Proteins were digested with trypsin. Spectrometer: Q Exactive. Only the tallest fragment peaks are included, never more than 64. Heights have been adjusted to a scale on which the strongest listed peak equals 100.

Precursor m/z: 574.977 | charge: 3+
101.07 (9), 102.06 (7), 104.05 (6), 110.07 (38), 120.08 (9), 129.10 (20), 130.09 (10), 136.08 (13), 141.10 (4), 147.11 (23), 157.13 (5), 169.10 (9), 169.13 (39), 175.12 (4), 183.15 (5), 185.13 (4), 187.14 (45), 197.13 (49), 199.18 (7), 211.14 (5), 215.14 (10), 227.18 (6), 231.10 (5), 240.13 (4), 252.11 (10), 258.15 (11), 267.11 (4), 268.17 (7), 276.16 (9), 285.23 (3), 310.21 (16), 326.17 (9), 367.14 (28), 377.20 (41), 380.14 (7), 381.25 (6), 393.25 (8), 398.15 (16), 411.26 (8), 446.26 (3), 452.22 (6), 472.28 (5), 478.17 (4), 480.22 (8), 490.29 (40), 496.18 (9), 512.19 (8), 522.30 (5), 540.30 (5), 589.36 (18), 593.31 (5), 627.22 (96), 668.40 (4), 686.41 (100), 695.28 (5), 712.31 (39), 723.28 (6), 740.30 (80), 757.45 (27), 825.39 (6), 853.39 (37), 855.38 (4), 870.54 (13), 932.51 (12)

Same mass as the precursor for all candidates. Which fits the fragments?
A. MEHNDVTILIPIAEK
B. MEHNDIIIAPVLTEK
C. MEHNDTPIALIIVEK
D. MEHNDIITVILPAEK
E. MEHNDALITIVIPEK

B, i.e. MEHNDIIIAPVLTEK.

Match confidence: 99%
Ions assigned:
| m/z | ion |
|---|---|
| 147.11 | y1+ |
| 276.16 | y2+ |
| 377.20 | y3+ |
| 490.29 | y4+ |
| 589.36 | y5+ |
| 686.41 | y6+ |
| 757.45 | y7+ |
| 870.54 | y8+ |
| 398.15 | b3+ |
| 512.19 | b4+ |
| 627.22 | b5+ |
| 740.30 | b6+ |
| 853.39 | b7+ |
| 129.10 | y1-H2O+ |
| 130.09 | y1-NH3+ |
| 258.15 | y2-H2O+ |
| 472.28 | y4-H2O+ |
| 668.40 | y6-H2O+ |
| 380.14 | b3-H2O+ |
| 723.28 | b6-NH3+ |
| 712.31 | a6+ |
| 825.39 | a7+ |
| 141.10 | internal-AP-CO |
| 157.13 | internal-IA-CO |
| 169.10 | internal-AP |
| 169.13 | internal-PV-CO |
| 185.13 | internal-IA |
| 187.14 | internal-LT-CO |
| 197.13 | internal-PV |
| 199.18 | internal-II-CO |
| 215.14 | internal-LT |
| 227.18 | internal-II |
| 231.10 | internal-TE |
| 252.11 | internal-HN |
| 267.11 | internal-EH |
| 268.17 | internal-APV |
| 310.21 | internal-PVL |
| 367.14 | internal-HND |
| 381.25 | internal-IAPV |
| 480.22 | internal-HNDI |
| 496.18 | internal-EHND |
| 540.30 | internal-PVLTE |
| 102.06 | imm. E |
| 104.05 | imm. M |
| 110.07 | imm. H |